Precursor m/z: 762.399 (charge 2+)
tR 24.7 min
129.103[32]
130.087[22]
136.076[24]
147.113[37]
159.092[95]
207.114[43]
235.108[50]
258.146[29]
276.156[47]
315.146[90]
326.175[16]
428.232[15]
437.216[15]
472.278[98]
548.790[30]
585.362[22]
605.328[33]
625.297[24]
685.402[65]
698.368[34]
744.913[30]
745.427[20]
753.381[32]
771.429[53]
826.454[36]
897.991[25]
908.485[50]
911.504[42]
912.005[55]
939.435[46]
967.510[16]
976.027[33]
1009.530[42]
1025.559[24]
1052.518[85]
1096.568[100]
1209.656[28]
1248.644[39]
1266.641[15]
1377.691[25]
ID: GAWLSTHGELPVEK [0.99]
PTMs: none | Elemental formula: C69H106N18O21 | Share of listed intensity explained: 67% | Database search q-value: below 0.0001 | Neutral mass: 1522.783 Da
Explained peaks: 147.113: y1 | 276.156: y2 | 472.278: y4 | 585.362: y5 | 771.429: y7 | 908.485: y8 | 1009.530: y9 | 1096.568: y10 | 548.790: y10++ | 1209.656: y11 | 605.328: y11++ | 698.368: y12++ | 315.146: b3 | 428.232: b4 | 939.435: b9 | 1052.518: b10 | 1248.644: b12 | 1377.691: b13 | 129.103: y1-H2O | 130.087: y1-NH3 | 258.146: y2-H2O | 326.175: int PVE | 437.216: int HGEL | 159.092: W immonium

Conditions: In terms of species, the sample is from Desulfofundulus sp. TPOSR. Sample details: strain: TPOSR (DSM 110707); genome: GCF_011393055.1; material: cells; treatment: lactate (20 mM) as electron donor; time: mid-exponential phase. Enzyme: trypsin. Precursors were fragmented using HCD; instrument: Orbitrap Exploris 480.